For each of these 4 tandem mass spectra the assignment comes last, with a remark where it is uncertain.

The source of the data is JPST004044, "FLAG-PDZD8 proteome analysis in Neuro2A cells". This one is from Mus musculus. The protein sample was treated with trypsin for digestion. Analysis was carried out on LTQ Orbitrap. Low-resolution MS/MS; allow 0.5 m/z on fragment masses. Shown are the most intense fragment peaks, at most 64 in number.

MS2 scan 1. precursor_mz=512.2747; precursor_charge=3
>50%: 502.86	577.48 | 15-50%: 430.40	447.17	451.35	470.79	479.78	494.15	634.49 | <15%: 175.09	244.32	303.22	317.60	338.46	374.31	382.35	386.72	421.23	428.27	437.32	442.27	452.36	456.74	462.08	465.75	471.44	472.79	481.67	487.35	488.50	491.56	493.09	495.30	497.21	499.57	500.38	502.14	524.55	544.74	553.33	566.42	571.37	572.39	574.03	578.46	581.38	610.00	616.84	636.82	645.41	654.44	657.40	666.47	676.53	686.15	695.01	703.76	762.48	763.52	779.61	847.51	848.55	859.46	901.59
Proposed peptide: (+57.02)-KEGGLDDSVFIAVK
Confidence in the match: 0.20
Not ruled out: KE(+57.02)GGLDDSVFIAVK (confidence 0.15); KEGGLD(+57.02)DSVFIAVK (confidence 0.15); something unlisted (confidence 0.50)
Positional isomers that this scan does not fully resolve.
Fragment ions (best match):
- y4, 430.40
- y5, 577.48
- y6, 676.53
- y7, 763.52
- y7(2+), 382.35
- b6, 657.40
- b7(2+), 386.72
- b8, 859.46
- b9(2+), 479.78
- b10(2+), 553.33
- b11(2+), 610.00
- b12(2+), 645.41
- b13(2+), 695.01
- b9-H2O(2+), 470.79
- y5 M+1, 578.46

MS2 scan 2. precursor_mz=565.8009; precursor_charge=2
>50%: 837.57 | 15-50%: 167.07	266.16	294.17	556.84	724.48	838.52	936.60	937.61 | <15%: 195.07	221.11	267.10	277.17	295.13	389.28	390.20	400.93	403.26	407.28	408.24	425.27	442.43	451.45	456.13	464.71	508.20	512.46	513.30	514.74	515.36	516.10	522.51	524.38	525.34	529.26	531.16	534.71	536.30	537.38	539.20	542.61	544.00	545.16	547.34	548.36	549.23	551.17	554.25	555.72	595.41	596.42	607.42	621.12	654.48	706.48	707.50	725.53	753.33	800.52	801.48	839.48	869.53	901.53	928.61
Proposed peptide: H(+57.02)VIEAVYSR
Confidence in the match: 0.80
Not ruled out: (+57.02)-HVIEAVYSR (confidence 0.10)
Positional isomers that this scan does not fully resolve.
Fragment ions (best match):
- y3, 425.27
- y4, 524.38
- y5, 595.41
- y6, 724.48
- y7, 837.57
- y8, 936.60
- b2, 294.17
- b4, 536.30
- b5, 607.42
- b7, 869.53
- b3-H2O, 389.28
- a1, 167.07
- a2, 266.16
- a8, 928.61
- precursor-H2O(2+), 556.84
- b3-H2O M+1, 390.20
- b4 M+1, 537.38
- y5 M+1, 596.42
- y6 M+1, 725.53
- y7 M+1, 838.52
- y8 M+1, 937.61

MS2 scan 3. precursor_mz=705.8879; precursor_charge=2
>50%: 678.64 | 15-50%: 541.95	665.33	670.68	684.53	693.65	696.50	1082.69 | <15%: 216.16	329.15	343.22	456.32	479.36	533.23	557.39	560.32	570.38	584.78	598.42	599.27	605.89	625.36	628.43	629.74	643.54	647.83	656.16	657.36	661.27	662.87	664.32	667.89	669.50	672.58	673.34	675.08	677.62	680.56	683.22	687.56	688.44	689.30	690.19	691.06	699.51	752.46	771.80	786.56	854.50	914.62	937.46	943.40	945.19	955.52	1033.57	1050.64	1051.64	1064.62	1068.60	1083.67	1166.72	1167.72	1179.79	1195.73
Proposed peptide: (+57.02)-SALPAQSAATLPAR
Confidence in the match: 0.65
Not ruled out: something unlisted (confidence 0.35)
Fragment ions:
- y3, 343.22
- y4, 456.32
- y5, 557.39
- y6, 628.43
- y8, 786.56
- y9, 914.62
- y11, 1082.69
- y11(2+), 541.95
- y12, 1195.73
- y12(2+), 598.42
- b2, 216.16
- b3, 329.15
- b6, 625.36
- b9, 854.50
- b10, 955.52
- b11, 1068.60
- y11-H2O, 1064.62
- b5-H2O, 479.36
- b10-H2O, 937.46
- b11-H2O, 1050.64
- y11 M+1, 1083.67

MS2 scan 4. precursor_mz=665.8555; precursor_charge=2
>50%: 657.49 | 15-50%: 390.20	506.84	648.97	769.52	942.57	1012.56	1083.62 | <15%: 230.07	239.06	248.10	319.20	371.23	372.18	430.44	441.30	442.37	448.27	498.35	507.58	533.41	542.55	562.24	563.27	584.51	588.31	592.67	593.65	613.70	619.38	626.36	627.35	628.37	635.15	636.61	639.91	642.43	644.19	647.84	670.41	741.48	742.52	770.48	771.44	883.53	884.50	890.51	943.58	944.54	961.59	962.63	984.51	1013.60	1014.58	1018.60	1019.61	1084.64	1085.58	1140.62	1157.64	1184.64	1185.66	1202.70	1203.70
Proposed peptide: (+57.02)-VRQTQVNEATK
Confidence in the match: 0.70
Not ruled out: something unlisted (confidence 0.30)
Fragment ions:
- y2, 248.10
- y3, 319.20
- y4, 448.27
- y5, 562.24
- y8, 890.51
- y9, 1018.60
- b3, 441.30
- b5, 670.41
- b6, 769.52
- b7, 883.53
- b8, 1012.56
- b8(2+), 506.84
- b9, 1083.62
- b10, 1184.64
- y10-NH3, 1157.64
- a5, 642.43
- a6, 741.48
- a8, 984.51
- y5 M+1, 563.27
- b6 M+1, 770.48
- b7 M+1, 884.50
- b8 M+1, 1013.60
- y9 M+1, 1019.61
- b9 M+1, 1084.64
- b10 M+1, 1185.66